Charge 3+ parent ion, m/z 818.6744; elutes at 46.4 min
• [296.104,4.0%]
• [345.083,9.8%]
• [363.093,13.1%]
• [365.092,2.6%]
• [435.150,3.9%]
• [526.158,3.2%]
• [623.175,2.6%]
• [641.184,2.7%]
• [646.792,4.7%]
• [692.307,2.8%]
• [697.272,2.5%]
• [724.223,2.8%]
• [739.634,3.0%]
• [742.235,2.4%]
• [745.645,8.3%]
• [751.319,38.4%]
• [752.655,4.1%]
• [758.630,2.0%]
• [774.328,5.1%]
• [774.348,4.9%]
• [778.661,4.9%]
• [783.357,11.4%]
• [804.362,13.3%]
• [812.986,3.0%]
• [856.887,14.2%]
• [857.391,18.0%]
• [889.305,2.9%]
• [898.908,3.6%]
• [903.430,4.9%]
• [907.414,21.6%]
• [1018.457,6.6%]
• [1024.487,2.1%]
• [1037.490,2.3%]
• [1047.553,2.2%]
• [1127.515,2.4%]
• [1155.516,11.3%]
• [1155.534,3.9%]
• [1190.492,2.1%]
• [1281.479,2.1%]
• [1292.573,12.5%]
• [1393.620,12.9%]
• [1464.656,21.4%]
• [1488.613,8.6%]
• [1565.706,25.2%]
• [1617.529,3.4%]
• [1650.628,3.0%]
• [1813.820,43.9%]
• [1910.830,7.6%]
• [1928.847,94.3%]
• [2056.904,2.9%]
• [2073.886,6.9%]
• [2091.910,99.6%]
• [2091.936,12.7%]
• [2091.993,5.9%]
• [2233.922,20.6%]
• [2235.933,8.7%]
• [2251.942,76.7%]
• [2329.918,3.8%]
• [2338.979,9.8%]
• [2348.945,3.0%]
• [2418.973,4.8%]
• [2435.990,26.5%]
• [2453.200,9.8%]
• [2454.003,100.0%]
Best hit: DSC[Carbamidomethyl]YDTFTATHHDVGQEWER [99%]
Precursor error: +1.4 ppm
Share of listed intensity explained: 82%
Bond coverage: 14 of 19
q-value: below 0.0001
Neutral mass: 2453.001 Da
Order not shown by the fragments: G15-R20
Identified fragments: 345.083: b3-H2O, 363.093: b3, 526.158: b4, 623.175: b5-H2O, 641.184: b5, 646.792: y10^2, 724.223: b6-H2O, 742.235: b6, 751.319: y18^3, 774.348: y13-H2O^2, 783.357: y13^2, 804.362: y6, 856.887: y14^2, 857.391: y14^2 M+1, 889.305: b7, 898.908: y15-NH3^2, 903.430: y7, 907.414: y15^2, 1018.457: y8, 1155.516: y9, 1281.479: b11-H2O, 1292.573: y10, 1393.620: y11, 1464.656: y12, 1565.706: y13, 1813.820: y15, 1910.830: y16-H2O, 1928.847: y16, 2073.886: y17-H2O, 2091.910: y17, 2233.922: y18-H2O, 2251.942: y18, 2338.979: y19, 2454.003: prec

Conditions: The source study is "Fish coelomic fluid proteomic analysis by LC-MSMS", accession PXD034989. The proteins underwent trypsin digestion. The data come from timsTOF Pro.